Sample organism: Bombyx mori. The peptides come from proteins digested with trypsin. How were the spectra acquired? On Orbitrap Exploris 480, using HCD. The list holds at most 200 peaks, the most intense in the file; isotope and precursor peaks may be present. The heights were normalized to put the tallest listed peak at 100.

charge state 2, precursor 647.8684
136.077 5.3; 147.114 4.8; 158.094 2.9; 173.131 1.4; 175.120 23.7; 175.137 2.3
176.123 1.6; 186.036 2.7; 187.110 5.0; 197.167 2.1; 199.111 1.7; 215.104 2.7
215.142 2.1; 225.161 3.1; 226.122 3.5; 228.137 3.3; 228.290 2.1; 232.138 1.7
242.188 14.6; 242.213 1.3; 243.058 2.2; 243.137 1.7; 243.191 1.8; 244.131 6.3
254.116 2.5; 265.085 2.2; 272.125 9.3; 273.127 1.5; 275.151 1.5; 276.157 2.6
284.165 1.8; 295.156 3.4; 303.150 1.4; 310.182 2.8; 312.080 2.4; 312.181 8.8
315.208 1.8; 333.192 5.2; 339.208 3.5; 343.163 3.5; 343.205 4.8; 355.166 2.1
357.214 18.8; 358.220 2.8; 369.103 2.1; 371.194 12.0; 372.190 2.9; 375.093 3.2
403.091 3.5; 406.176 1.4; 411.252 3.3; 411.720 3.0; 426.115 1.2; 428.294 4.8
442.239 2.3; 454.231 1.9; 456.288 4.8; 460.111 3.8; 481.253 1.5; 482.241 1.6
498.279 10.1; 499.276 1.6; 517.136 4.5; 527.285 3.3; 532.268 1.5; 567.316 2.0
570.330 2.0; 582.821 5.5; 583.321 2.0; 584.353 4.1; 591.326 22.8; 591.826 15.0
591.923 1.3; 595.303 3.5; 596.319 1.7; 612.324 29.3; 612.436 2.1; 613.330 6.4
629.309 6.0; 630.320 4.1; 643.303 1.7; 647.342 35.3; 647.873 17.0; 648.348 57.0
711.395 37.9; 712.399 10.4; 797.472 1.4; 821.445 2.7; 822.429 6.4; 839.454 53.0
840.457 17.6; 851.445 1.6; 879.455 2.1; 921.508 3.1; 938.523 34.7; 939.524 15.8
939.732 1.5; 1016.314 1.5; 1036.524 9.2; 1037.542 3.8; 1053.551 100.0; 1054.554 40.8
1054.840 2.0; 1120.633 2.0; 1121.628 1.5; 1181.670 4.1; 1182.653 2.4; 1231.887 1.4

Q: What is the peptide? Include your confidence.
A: IKDVQVNSVHR (99%)

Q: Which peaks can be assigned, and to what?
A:
y1: 175.120
y2: 312.181
y3: 411.252
y4: 498.279
y5: 612.324
y6: 711.395
y7: 839.454
y8: 938.523
y9: 1053.551
y9 2+: 527.285
y10 2+: 591.326
b2: 242.188
b3: 357.214
b4: 456.288
b5: 584.353
b10: 1120.633
y1-NH3: 158.094
y2-NH3: 295.156
y4-NH3: 481.253
y5-NH3: 595.303
y7-H2O: 821.445
y7-NH3: 822.429
y7-NH3 2+: 411.720
y8-NH3: 921.508
y9-NH3: 1036.524
y10-NH3 2+: 582.821
b2-NH3: 225.161
b3-H2O: 339.208
b5-NH3: 567.316
b5-NH3 2+: 284.165
parent 2+: 647.873
int. SV: 187.110
int. DV: 215.104
int. VQ: 228.137
int. KD: 244.131
int. DVQ: 343.163
y1 isotope: 176.123
b3 isotope: 358.220
y10-NH3 2+ isotope: 583.321
y10 2+ isotope: 591.826
y5 isotope: 613.330
y6 isotope: 712.399
y7 isotope: 840.457
y8 isotope: 939.524
y9 isotope: 1054.554
b10 isotope: 1121.628

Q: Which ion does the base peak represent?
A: The ion observed at m/z 1053.551 is y9. It represents the last 9 residues (DVQVNSVHR), charge 1+.

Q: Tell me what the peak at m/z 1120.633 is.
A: It is b10 at m/z 1120.633: the first 10 residues (IKDVQVNSVH), charge 1+.